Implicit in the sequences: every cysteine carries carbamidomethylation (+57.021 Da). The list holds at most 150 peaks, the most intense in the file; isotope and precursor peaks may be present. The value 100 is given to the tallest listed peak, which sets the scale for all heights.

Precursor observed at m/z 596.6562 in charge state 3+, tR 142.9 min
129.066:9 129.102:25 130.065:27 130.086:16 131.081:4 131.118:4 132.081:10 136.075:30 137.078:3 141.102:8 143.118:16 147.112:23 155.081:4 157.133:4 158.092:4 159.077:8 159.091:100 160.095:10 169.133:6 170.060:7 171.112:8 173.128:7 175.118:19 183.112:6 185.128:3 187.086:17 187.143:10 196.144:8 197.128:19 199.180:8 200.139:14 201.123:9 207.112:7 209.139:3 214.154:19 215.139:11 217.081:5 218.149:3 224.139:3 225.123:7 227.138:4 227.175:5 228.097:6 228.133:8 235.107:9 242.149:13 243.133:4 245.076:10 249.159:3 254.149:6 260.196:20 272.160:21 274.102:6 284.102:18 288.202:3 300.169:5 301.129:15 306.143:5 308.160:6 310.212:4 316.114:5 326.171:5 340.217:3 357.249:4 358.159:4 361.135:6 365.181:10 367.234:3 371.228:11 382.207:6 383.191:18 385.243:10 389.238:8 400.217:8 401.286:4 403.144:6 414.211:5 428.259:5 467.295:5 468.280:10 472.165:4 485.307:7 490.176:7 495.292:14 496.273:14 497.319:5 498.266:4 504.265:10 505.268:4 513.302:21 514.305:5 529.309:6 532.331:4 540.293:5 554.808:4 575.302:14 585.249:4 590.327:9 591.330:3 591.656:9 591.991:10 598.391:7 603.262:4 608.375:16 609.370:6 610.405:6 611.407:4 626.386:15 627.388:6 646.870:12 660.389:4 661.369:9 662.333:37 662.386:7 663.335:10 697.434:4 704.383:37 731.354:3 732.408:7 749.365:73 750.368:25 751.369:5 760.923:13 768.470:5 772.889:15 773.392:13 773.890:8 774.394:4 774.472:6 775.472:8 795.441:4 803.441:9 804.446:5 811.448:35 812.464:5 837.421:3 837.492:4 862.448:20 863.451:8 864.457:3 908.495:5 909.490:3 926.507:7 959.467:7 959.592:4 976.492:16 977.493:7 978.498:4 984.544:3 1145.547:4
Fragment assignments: y1 +K (147.112) | y2 +L (260.196) | y3 +E (389.238) | y4 +D (504.265) | y5 +A (575.302) | y6 +S (662.333) | y7 +S (749.365) | y8 +L (862.448) | y9 +N (976.492) | b2 +QI (242.149) | b4 +TG (400.217) | b5 +L (513.302) | b6 +L (626.386) | b7 +W (812.464) | b8 +N (926.507) | y1-H2O (129.102) | y1-NH3 (130.086) | y3-H2O (371.228) | y7-H2O (731.354) | y9-NH3 (959.467) | y10-NH3 (1145.547) | b2-H2O (224.139) | b2-NH3 (225.123) | b3-NH3 (326.171) | b4-H2O (382.207) | b4-NH3 (383.191) | b5-H2O (495.292) | b5-NH3 (496.273) | b6-H2O (608.375) | b7-NH3 (795.441) | b8-H2O (908.495) | a2 (214.154) | a5 (485.307) | a6 (598.391) | int(TG-CO) (131.081) | int(GL-CO) (143.118) | int(TG) (159.077) | int(GL) (171.112) | int(LS-CO) (173.128) | int(LS-H2O) (183.112) | int(IT-CO) (187.143) | int(IT-H2O) (197.128) | int(LL-CO) (199.180) | int(NL-CO) (200.139) | int(LS) (201.123) | int(IT) (215.139) | int(DE-CO) (217.081) | int(LL) (227.175) | int(NL) (228.133) | int(EL) (243.133) | int(DE) (245.076) | int(ITG-H2O) (254.149) | int(ITG) (272.160) | int(SAD) (274.102) | int(LW) (300.169) | int(WN) (301.129) | int(ADE) (316.114) | int(DEL) (358.159) | int(SSAD) (361.135) | int(ITGL) (385.243) | int(SADE) (403.144) | int(LWN) (414.211) | imm W (159.091) | imm W M+1 (160.095) | y4 M+1 (505.268) | b5 M+1 (514.305) | b6 M+1 (627.388) | y6 M+1 (663.335) | y7 M+1 (750.368) | y7 M+2 (751.369) | y8 M+1 (863.451) | y8 M+2 (864.457) | y9 M+1 (977.493) | y9 M+2 (978.498)
Proposed peptide: QITGLLWNLSSADELK (99%)
PTMs: none
Chemical formula: C80H130N20O26
Calculated mass: 1786.9465 Da
Bonds covered: 13 of 15
Source protein: Plakophilin 1 (PKP1, A0A671YI06)
Observed mass: 1786.947 Da
Residues the ladder does not order: Q1-I2, T3-G4

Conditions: Sample organism: Sparus aurata. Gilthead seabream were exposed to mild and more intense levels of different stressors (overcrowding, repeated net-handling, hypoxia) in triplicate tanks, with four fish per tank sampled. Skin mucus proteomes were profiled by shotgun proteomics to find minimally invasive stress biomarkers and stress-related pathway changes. Sample details: material: skin mucus; treatment: hypoxia. Enzyme: trypsin. Instrument = Q Exactive.